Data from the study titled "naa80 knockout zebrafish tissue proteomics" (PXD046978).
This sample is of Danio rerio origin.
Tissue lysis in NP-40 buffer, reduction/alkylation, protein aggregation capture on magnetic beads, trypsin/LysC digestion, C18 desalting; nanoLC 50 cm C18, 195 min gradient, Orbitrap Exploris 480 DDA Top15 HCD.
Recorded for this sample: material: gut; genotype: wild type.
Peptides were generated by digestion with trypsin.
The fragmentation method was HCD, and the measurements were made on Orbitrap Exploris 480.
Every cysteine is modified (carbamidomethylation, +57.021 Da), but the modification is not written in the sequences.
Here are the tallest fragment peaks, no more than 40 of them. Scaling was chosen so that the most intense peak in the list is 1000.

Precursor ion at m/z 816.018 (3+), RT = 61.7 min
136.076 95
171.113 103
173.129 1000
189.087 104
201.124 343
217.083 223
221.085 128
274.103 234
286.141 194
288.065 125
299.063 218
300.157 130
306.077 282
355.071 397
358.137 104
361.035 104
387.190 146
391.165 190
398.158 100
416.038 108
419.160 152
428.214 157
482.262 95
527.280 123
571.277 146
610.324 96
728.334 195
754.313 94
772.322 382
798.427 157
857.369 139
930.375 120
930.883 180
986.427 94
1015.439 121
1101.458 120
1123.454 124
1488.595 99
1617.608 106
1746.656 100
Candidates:
  SISEGIIEEEEEDEEGGESNHK (0.90)
Modifications: none | Chemical formula: C98H152N26O47 | Calculated monoisotopic mass: 2445.0303 Da | Explained intensity: 46% | Bonds covered: 10 of 21 | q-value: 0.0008 | From protein: Protein phosphatase methylesterase 1 (ppme1, Q7ZV37) | Stretches of unproven order: S1-I2, S3-E4, G5-I6, G16-K22
Ions assigned:
136.076 95 ?
171.113 103 ?
173.129 1000 a2+
189.087 104 ?
201.124 343 b2+
217.083 223 ?
221.085 128 ?
274.103 234 internal-SEG
286.141 194 ?
288.065 125 ?
299.063 218 ?
300.157 130 internal-EGI
306.077 282 ?
355.071 397 ?
358.137 104 ?
361.035 104 ?
387.190 146 internal-ISEG
391.165 190 ?
398.158 100 ?
416.038 108 ?
419.160 152 ?
428.214 157 ?
482.262 95 ?
527.280 123 ?
571.277 146 ?
610.324 96 ?
728.334 195 y7+
754.313 94 ?
772.322 382 ?
798.427 157 ?
857.369 139 y8+
930.375 120 y16++
930.883 180 y16++ 13C
986.427 94 y9+
1015.439 121 y18++
1101.458 120 y10+
1123.454 124 y20++
1488.595 99 y13+
1617.608 106 y14+
1746.656 100 y15+